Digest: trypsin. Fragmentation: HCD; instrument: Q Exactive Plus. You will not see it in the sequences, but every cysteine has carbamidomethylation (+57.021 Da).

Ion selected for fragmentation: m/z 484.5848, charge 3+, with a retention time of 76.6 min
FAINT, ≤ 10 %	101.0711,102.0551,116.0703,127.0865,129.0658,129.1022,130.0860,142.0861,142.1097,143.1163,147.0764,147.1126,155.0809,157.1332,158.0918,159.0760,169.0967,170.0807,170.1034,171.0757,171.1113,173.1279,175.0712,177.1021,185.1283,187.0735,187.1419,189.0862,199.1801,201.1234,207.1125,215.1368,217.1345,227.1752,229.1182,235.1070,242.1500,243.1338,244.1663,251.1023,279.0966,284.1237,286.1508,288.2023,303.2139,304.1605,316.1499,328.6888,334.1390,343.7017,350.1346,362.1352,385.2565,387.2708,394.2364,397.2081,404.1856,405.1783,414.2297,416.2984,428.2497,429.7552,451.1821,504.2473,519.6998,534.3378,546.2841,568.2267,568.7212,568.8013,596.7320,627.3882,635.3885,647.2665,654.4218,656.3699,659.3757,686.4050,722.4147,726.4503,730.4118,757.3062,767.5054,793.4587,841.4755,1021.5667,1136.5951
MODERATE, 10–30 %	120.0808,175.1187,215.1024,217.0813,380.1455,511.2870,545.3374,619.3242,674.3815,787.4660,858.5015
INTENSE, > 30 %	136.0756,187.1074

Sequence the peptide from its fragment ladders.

For precursor m/z 484.5848 and charge 3+: neutral mass 1450.733 Da.

y ions: C-terminus first, starting mass water plus a proton (19.018):
y1 147.1126: +128.0948 = K
y2 303.2139: +156.1013 = R
y3 416.2984: +113.0845 = L/I
y4 545.3374: +129.0390 = E
y5 674.3815: +129.0441 = E
y6 787.4660: +113.0845 = L/I
y7 858.5015: +71.0355 = A
y8 1021.5667: +163.0652 = Y
y9 1136.5951: +115.0284 = D
The last y ion falls 315.14 short of MH+, which corresponds to an unassigned stretch

b-ion series, N-terminus onward, starting at 1.007 (a proton):
b2 215.1024: +214.0951 = possibly D + V (order not shown)
b3 316.1499: +101.0475 = T

Reading, N- to C-terminus: <gap 214.0951>TDYALEELRK (unresolved stretches are given as masses). L stands for leucine or isoleucine, which have the same mass.

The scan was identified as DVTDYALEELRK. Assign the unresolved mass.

The gap of 214.0951 is DV, calculated 214.095.
Total: 1450.730 Da calculated, 1450.733 Da from the precursor.

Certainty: 0.99
What each peak is: 187.1074 = a2, 136.0756 = Imm-Y, 787.4660 = y6, 674.3815 = y5, 858.5015 = y7, 619.3242 = y10++, 511.2870 = y8++, 217.0813 = TD internal, 380.1455 = TDY internal, 215.1024 = b2, 545.3374 = y4, 1021.5667 = y8, 251.1023 = DY-CO internal, 429.7552 = y7++, 451.1821 = TDYA internal, 416.2984 = y3, 102.0551 = Imm-E, 235.1070 = YA internal, 189.0862 = TD-CO internal, 568.8013 = y9++, 207.1125 = YA-CO internal, 173.1279 = VT-CO internal, 201.1234 = VT internal, 129.1022 = y1-H2O, 279.0966 = DY internal, 147.1126 = y1, 394.2364 = y6++, 215.1368 = LE-CO internal, 350.1346 = DYA internal, 185.1283 = AL internal, 157.1332 = AL-CO internal, 243.1338 = LE internal, 130.0860 = y1-NH3, 303.2139 = y2, 656.3699 = y5-H2O, 1136.5951 = y9, 328.6888 = y5-H2O++, 362.1352 = TDY-H2O internal, 316.1499 = b3, 647.2665 = b6-H2O, 841.4755 = y7-NH3